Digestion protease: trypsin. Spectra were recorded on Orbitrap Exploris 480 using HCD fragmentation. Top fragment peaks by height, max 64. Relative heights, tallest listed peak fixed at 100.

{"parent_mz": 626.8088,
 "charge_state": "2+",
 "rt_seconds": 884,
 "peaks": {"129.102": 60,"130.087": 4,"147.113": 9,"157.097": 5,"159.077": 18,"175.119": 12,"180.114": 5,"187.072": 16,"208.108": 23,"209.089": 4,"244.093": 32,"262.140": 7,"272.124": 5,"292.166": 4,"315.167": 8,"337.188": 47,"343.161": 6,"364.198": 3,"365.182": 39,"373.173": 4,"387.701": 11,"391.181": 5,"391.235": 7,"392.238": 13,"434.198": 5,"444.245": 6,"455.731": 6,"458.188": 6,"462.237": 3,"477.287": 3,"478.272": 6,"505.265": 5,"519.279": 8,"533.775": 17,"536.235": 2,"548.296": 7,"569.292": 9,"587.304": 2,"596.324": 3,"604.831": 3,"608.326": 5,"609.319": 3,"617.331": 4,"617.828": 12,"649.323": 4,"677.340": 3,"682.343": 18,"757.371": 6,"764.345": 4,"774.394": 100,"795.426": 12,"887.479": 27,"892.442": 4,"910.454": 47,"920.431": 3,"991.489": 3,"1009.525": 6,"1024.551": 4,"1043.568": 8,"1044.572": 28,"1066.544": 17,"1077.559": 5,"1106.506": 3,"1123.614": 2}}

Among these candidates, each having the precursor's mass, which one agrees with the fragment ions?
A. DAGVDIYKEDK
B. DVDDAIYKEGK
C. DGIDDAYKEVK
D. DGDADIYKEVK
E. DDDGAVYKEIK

The answer is A.

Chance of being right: 99%
Annotated peaks:
  147.113 y1
  262.140 y2
  391.181 y3
  519.279 y4
  682.343 y5
  795.426 y6
  910.454 y7
  455.731 y7^2+
  1009.525 y8
  505.265 y8^2+
  1066.544 y9
  533.775 y9^2+
  569.292 y10^2+
  187.072 b2
  244.093 b3
  343.161 b4
  458.188 b5
  1106.506 b10
  129.102 y1-18
  130.087 y1-17
  373.173 y3-18
  892.442 y7-18
  159.077 a2
  315.167 a4
  272.124 internal GVD
  536.235 internal YKED